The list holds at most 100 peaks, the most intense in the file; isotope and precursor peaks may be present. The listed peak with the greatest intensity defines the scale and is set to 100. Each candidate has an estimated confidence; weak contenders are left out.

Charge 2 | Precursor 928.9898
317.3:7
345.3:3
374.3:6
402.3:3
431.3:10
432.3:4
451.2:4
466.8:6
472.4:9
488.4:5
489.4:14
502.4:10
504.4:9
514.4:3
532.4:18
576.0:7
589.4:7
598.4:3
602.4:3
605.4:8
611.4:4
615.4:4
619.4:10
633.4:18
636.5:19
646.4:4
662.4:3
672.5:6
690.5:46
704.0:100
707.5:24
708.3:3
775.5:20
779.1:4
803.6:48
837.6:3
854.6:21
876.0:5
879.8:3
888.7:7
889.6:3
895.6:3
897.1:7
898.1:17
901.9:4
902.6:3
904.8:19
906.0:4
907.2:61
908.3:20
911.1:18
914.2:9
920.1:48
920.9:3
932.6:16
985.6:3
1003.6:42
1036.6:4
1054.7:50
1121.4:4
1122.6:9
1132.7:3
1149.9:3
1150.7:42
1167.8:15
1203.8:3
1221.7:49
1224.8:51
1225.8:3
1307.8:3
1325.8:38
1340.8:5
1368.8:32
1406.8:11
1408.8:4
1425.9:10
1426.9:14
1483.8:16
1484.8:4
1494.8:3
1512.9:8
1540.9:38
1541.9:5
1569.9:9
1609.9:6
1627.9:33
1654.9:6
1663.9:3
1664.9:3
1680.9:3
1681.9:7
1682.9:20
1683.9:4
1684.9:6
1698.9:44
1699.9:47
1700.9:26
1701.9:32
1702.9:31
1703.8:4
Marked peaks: 345.3 y3, 432.3 y4, 489.4 y5, 636.5 y6, 707.5 y7, 854.6 y8, 1054.7 y10, 1167.8 y11, 1224.8 y12, 1325.8 y13, 1426.9 y14, 1483.8 y15, 1540.9 y16, 317.3 b1, 374.3 b2, 431.3 b3, 532.4 b4, 633.4 b5, 690.5 b6, 803.6 b7, 932.6 b8, 1003.6 b9, 1150.7 b10, 1221.7 b11, 1368.8 b12, 1425.9 b13, 1512.9 b14, 1569.9 b15, 1682.9 b16, 472.4 y5-17, 619.4 y6-17, 837.6 y8-17, 1036.6 y10-18, 1307.8 y13-18, 514.4 b4-18, 615.4 b5-18, 672.5 b6-18, 985.6 b9-18, 1132.7 b10-18, 1203.8 b11-18, 1494.8 b14-18, 504.4 a4, 605.4 a5, 662.4 a6, 775.5 a7, 1340.8 a12, 920.1 prec-18(2+), 708.3 y7+i, 1225.8 y12+i, 1683.9 b16+i
Proposed sequence: [+229.1629]-SGGTTGIEAFAFGSGLR 99%
PTMs: a TMT 6/10/11-plex tag on the N-terminus
Bond coverage: 16 of 16
Source protein: Histone-lysine N-methyltransferase SETD1A (SETD1A, O15047)
Residues: 869-885
Measured neutral mass: 1855.965 Da
Order taken from the database: none

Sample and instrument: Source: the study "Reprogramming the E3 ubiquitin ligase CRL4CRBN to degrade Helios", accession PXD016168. Organism: Homo sapiens. Recorded for this sample: run type: fraction series; strain: Jurkat; material: cells; health: T-cell acute lymphoblastic leukemia cell line; time: 4 hours; tmt channels: vehicle (DMSO) x3, ALV1 1 µM, ALV2 1 µM; fraction: 14. Proteins were digested with trypsin. For these measurements the instrument was Orbitrap Fusion Lumos and fragmentation was done by CID. Expect fragment mass errors of up to 0.5 m/z.